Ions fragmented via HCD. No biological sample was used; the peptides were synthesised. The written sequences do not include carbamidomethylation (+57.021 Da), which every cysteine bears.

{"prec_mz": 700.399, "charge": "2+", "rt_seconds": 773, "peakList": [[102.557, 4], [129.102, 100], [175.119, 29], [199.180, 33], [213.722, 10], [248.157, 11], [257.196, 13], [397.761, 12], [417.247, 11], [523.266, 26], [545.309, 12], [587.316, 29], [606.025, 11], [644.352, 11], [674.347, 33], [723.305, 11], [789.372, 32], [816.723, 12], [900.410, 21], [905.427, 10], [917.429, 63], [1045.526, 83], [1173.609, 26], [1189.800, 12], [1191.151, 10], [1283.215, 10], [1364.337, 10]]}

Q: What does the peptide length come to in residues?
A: 11 residues in total.

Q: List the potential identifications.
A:
- IIKKQDEQIER (secure)

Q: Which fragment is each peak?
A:
* 175.119 = y1
* 417.247 = y3
* 545.309 = y4
* 674.347 = y5
* 789.372 = y6
* 917.429 = y7
* 1045.526 = y8
* 523.266 = y8^2
* 1173.609 = y9
* 587.316 = y9^2
* 900.410 = y7-NH3
* 199.180 = a2
* 257.196 = int KK

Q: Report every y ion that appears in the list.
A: y1, y3, y4, y5, y6, y7, y8 and y9.

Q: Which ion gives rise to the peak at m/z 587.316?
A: It is y9^2 at m/z 587.316: the last 9 residues (KKQDEQIER), charge 2+.